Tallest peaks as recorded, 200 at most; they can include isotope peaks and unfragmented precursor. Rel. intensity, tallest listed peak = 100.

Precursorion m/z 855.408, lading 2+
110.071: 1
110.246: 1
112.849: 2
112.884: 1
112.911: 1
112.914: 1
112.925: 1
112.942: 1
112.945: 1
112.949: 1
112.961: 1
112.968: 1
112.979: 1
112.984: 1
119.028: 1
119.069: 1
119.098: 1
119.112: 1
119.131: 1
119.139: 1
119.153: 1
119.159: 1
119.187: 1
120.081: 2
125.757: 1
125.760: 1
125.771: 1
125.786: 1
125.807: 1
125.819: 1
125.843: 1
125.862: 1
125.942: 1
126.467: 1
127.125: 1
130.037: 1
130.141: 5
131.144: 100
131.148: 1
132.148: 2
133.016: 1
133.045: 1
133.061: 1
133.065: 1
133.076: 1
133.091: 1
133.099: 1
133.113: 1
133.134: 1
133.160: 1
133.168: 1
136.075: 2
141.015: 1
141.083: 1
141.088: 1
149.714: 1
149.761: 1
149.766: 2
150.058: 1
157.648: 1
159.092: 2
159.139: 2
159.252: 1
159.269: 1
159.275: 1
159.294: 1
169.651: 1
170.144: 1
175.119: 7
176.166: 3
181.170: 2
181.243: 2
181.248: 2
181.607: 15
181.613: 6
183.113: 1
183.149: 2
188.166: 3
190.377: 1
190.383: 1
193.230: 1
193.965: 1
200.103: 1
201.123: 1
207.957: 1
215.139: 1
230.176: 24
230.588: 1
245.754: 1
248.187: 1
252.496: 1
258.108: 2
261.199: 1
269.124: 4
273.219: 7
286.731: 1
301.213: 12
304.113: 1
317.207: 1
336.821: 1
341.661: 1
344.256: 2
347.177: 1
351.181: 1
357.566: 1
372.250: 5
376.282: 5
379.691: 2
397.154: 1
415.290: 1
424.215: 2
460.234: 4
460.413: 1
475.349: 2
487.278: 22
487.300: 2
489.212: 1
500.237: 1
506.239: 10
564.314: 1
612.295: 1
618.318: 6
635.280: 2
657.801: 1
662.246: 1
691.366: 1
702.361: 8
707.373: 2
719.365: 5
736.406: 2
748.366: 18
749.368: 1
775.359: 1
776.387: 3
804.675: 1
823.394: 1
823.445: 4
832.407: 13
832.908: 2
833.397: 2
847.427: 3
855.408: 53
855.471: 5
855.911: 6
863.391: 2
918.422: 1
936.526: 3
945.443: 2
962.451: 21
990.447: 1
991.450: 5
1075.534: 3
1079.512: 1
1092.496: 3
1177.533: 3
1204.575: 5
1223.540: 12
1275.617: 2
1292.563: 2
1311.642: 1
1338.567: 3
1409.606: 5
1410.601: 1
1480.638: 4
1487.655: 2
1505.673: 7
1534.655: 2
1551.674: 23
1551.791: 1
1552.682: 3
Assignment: (tmt)-AADMTGADIEAMT(fo)R [0.85]
Protein match: Large ribosomal subunit protein uL11 (rplK, P0A7J9)
Protein positions: 114-127
Species: Escherichia coli
Precursor neutral mass: 1708.801 Da
Fragment matches: tag reporter at 127.125 | tag reporter at 130.141 | tag reporter at 131.144 | tag reporter at 131.148 | tag reporter iso1 at 132.148 | y1 at 175.119 | b1 at 301.213 | a2 at 344.256 | b2 at 372.250 | b3 at 487.278 | y4-NH3 at 489.212 | y4 at 506.239 | b4 at 618.318 | y5 at 635.280 | a5 at 691.366 | b5 at 719.365 | y6 at 748.366 | y6 iso1 at 749.368 | b6 at 776.387 | b7 at 847.427 | prec^2+ at 855.408 | prec^2+ iso1 at 855.911 | y7 at 863.391 | b8 at 962.451 | y9 at 991.450 | b9 at 1075.534 | y10 at 1092.496 | b10 at 1204.575 | y11 at 1223.540 | b11 at 1275.617 | y12 at 1338.567 | y13 at 1409.606 | y13 iso1 at 1410.601

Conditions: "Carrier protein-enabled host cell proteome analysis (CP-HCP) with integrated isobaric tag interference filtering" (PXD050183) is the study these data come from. In terms of species, the sample is from Escherichia coli. Recorded for this sample: strain: DH5-alpha; material: cell lysate digest; medium: LB broth. The peptides result from digestion with trypsin. Mass spectrometer: Orbitrap Fusion. Fragmentation method: HCD.